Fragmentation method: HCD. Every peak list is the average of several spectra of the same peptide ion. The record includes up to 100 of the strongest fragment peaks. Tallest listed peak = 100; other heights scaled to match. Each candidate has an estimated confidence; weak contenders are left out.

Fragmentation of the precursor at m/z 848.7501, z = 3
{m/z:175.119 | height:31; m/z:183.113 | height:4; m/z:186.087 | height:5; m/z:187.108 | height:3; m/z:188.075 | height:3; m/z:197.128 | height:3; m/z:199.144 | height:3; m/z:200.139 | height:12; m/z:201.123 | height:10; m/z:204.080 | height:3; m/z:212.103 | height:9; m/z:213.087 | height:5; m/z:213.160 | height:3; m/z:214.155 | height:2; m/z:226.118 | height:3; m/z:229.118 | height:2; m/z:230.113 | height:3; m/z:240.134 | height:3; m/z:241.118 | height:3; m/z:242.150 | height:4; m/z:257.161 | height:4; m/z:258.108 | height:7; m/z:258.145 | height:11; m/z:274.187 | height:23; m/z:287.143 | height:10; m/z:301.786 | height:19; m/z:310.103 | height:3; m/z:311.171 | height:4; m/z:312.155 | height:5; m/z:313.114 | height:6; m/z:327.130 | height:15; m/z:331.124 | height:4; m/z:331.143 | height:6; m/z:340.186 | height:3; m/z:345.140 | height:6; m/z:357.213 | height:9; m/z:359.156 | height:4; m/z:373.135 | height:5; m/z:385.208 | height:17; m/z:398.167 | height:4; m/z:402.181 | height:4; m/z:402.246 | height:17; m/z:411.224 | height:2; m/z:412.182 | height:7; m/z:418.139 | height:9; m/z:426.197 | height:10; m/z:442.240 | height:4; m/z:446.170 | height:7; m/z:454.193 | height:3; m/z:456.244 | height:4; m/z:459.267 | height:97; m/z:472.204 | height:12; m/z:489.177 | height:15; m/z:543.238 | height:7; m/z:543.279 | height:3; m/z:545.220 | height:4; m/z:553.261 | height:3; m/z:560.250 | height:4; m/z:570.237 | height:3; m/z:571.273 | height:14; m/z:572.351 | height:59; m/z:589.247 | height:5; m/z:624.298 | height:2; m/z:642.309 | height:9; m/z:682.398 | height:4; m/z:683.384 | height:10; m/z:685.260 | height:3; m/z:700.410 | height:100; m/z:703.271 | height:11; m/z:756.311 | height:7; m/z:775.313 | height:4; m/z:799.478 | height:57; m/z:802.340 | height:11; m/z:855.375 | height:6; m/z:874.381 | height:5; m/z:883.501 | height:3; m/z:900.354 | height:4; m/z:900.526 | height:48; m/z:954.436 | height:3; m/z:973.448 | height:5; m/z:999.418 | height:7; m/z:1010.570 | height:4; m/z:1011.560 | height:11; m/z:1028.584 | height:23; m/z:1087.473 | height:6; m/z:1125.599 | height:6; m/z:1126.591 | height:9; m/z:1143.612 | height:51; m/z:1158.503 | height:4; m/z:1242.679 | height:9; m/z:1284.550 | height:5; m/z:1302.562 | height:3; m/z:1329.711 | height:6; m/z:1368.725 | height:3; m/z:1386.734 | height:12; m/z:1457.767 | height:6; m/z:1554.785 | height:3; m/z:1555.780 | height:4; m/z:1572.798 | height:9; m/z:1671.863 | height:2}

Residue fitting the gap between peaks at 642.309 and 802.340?
Difference 160.031, in line with cysteine (C) with carbamidomethylation (residue mass 160.031).

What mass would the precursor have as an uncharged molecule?
The neutral mass is 2543.228 Da, from (m/z − 1.00728) × 3.

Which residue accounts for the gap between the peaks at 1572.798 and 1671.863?
They sit 99.065 apart, and that matches valine (V) (residue mass 99.068).

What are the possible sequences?
GEVVN[Deamidated]AAC[Carbamidomethyl]AVDAGSVDQTVQLGQVR
Conf.: 99%

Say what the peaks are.
175.119 [y1], 183.113 [int TV-H2O], 186.087 [int GQ], 187.108 [int SV], 199.144 [int VV], 201.123 [int TV], 212.103 [int QT-H2O], 214.155 [int QL-CO], 229.118 [int EV], 230.113 [int QT], 242.150 [int QL], 257.161 [y2-NH3], 258.108 [int N[Deamidated]AA], 258.145 [a3], 274.187 [y2], 327.130 [int DQT-H2O], 331.124 [int DAGS], 331.143 [int C[Carbamidomethyl]AV], 345.140 [int DQT], 357.213 [a4], 359.156 [int GSVD], 385.208 [b4], 402.181 [int AC[Carbamidomethyl]AV], 402.246 [y3], 418.139 [int N[Deamidated]AAC[Carbamidomethyl]], 442.240 [y4-NH3], 446.170 [int C[Carbamidomethyl]AVD], 459.267 [y4], 543.279 [a6], 553.261 [b6-H2O], 571.273 [b6], 572.351 [y5], 624.298 [b7-H2O], 642.309 [b7], 683.384 [y6-NH3], 700.410 [y6], 799.478 [y7], 802.340 [b8], 883.501 [y8-NH3], 900.526 [y8], 954.436 [b10-H2O], 1010.570 [y9-H2O], 1011.560 [y9-NH3], 1028.584 [y9], 1087.473 [b11], 1125.599 [y10-H2O], 1126.591 [y10-NH3], 1143.612 [y10], 1158.503 [b12], 1242.679 [y11], 1284.550 [b14-H2O], 1302.562 [b14], 1329.711 [y12], 1368.725 [y13-H2O], 1386.734 [y13], 1457.767 [y14], 1554.785 [y15-H2O], 1555.780 [y15-NH3], 1572.798 [y15], 1671.863 [y16]

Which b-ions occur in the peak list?
b4, b6, b7, b8, b11, b12 and b14.

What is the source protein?
Type-1 fimbrial protein, A chain (fimA, P04128), residues 37 to 61.

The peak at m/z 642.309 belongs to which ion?
The ion b7 gives the peak at m/z 642.309; it corresponds to the first 7 residues (GEVVNAA), charge 1+.

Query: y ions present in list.
y1, y2, y3, y4, y5, y6, y7, y8, y9, y10, y11, y12, y13, y14, y15 and y16.